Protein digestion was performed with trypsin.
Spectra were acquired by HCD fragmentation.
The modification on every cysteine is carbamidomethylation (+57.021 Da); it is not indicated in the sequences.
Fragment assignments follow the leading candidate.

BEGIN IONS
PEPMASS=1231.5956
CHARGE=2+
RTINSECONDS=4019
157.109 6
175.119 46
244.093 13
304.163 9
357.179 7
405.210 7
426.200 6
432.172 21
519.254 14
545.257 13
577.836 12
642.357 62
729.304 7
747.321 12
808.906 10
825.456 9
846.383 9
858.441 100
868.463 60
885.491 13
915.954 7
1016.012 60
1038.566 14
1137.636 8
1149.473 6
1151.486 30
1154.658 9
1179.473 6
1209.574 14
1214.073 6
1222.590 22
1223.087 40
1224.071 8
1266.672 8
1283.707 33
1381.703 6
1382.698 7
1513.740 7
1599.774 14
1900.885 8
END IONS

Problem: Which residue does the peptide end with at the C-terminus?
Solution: Arginine, written R.

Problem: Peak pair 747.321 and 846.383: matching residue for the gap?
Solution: Peak-to-peak difference 99.062; matches valine (V), residue mass 99.068.

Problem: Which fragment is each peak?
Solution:
175.119 y1+
304.163 y2+
405.210 y3+
519.254 y4+
885.491 y7+
1154.658 y10+
1283.707 y11+
642.357 y11++
808.906 y14++
858.441 y15++
915.954 y16++
1016.012 y18++
432.172 b4+
545.257 b5+
747.321 b7+
846.383 b8+
1179.473 b11+
157.109 y1-H2O+
868.463 y7-NH3+
1038.566 y9-NH3+
1137.636 y10-NH3+
1266.672 y11-NH3+
1381.703 y12-NH3+
1599.774 y14-NH3+
729.304 b7-H2O+
1151.486 a11+
1222.590 parent-H2O++
1223.087 parent-NH3++
244.093 int(QD)
357.179 int(QDL)
1382.698 y12-NH3+ M+1

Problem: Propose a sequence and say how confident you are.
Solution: STQDLSDVSMDEVGIPLRNTER (secure)

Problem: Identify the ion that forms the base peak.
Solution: The peak at m/z 858.441 belongs to y15++, i.e. the last 15 residues (VSMDEVGIPLRNTER), charge 2+.